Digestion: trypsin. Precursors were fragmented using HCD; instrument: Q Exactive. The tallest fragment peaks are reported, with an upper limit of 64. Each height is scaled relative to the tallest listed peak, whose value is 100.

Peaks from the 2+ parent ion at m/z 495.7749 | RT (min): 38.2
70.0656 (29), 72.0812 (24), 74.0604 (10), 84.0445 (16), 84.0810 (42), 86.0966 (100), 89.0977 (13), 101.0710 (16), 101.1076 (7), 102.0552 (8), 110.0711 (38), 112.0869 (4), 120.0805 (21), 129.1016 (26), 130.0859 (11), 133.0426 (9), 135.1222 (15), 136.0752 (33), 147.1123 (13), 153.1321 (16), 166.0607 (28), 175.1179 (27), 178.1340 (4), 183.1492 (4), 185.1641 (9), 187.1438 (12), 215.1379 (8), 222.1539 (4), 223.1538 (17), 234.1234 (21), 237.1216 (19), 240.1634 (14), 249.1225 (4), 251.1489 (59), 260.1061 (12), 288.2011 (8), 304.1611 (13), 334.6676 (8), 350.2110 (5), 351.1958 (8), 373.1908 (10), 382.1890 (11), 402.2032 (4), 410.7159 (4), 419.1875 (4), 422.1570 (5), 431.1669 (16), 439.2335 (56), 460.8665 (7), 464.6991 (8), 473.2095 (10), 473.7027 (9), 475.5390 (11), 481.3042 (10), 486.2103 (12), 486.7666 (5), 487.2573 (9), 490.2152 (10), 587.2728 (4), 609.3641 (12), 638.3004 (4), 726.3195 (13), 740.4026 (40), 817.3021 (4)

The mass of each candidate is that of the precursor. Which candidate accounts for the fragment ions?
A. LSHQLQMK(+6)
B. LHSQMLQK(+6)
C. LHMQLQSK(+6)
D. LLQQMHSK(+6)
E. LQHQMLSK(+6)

Option C.

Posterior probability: 0.99
Identified fragments: 84.0445: imm Q-NH3 | 86.0966: imm L/I | 101.0710: imm Q | 110.0711: imm H | 135.1222: y1-H2O | 153.1321: y1 | 222.1539: y2-H2O | 223.1538: a2 | 240.1634: y2 | 251.1489: b2 | 260.1061: int MQ | 350.2110: y3-H2O | 351.1958: y3-NH3 | 373.1908: int MQL | 382.1890: b3 | 439.2335: y7^2 | 481.3042: y4 | 486.7666: prec-H2O^2 | 487.2573: prec-NH3^2 | 609.3641: y5 | 740.4026: y6